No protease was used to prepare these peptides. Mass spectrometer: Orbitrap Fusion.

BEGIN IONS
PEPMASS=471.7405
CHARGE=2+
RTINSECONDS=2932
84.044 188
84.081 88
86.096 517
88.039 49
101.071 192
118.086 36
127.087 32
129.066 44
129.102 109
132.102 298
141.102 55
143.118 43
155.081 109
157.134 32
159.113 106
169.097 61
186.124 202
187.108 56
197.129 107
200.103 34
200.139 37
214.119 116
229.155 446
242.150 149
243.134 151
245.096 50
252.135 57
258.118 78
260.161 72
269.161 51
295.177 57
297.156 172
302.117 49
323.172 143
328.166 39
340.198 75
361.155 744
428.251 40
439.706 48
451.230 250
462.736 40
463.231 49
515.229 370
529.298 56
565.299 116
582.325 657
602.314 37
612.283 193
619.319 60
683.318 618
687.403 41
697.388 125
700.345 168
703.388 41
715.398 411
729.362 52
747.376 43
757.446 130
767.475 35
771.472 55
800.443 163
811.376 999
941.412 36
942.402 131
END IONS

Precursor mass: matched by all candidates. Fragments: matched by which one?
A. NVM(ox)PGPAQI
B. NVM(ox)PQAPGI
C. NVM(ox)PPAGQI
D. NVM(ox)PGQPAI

A, peptide NVM(ox)PGPAQI.

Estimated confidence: 99%
Annotated peaks:
ion	m/z
immonium Q-NH3	84.044
immonium L/I	86.096
immonium Q	101.071
internal-PG-CO	127.087
y1	132.102
internal-PA-CO	141.102
internal-PG	155.081
internal-PA	169.097
a2	186.124
internal-AQ	200.103
b2	214.119
y2-H2O	242.150
y2-NH3	243.134
internal-M(ox)P	245.096
internal-PGP	252.135
y2	260.161
b3-CH4SO	297.156
internal-M(ox)PG	302.117
internal-PGPA	323.172
b3	361.155
y4	428.251
b5-CH4SO	451.230
prec-H2O^2+	462.736
prec-NH3^2+	463.231
b5	515.229
y6-NH3	565.299
y6	582.325
b6	612.283
b7-CH4SO	619.319
b7	683.318
y7	729.362
b8-CH4SO	747.376
b8	811.376